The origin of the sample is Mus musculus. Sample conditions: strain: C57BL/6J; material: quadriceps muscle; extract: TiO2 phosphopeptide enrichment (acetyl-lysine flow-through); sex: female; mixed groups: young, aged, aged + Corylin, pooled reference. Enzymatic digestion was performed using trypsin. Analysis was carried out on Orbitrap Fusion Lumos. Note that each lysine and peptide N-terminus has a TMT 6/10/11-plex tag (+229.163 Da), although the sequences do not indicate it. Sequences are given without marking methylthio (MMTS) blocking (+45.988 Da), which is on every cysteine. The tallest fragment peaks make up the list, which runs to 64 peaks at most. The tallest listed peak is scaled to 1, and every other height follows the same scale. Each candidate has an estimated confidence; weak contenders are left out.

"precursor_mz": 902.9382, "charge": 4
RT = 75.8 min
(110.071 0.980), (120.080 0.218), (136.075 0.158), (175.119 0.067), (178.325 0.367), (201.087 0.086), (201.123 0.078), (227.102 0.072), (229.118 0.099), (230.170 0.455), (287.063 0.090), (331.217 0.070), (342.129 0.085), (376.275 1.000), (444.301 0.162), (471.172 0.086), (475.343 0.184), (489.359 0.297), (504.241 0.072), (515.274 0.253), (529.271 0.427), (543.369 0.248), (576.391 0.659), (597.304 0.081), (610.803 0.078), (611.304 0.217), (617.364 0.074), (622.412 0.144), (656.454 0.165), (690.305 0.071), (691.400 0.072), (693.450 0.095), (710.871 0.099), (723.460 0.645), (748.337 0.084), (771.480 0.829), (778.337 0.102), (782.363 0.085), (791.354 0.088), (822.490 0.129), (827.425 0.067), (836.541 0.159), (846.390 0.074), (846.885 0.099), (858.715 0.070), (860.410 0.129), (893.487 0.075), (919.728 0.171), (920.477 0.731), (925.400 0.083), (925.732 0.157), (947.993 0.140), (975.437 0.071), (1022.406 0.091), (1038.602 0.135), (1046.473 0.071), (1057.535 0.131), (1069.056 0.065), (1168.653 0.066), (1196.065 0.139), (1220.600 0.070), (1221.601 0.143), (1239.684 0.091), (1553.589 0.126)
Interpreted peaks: [(110.071, "imm(H)"), (120.080, "imm(F)"), (136.075, "imm(Y)"), (201.087, "int EA"), (201.123, "int SI"), (227.102, "int PE"), (229.118, "int LD"), (230.170, "tag ion"), (287.063, "int CH"), (331.217, "b1"), (342.129, "int PED"), (376.275, "y1"), (444.301, "b2"), (471.172, "int PEDE"), (489.359, "y2"), (529.271, "b7^2+"), (543.369, "b3"), (576.391, "y3"), (610.803, "b8^2+"), (656.454, "b4"), (723.460, "y4"), (771.480, "b5"), (836.541, "y5"), (920.477, "b6"), (1038.602, "y7"), (1057.535, "b7"), (1220.600, "b8")]
Leading candidate: TLVLDCHYPEDEIGHEDEAESDIFSIK - 99%
Modified residues: only the fixed ones
Calculated mass: 3607.7104 Da
Precursor error: +3.7 ppm
Bonds covered: 14 of 26
From protein: Complement component 1 Q subcomponent-binding protein, mitochondrial (C1qbp, O35658)
Location: 177-203
Protein's organism: Mus musculus
Observed mass: 3607.724 Da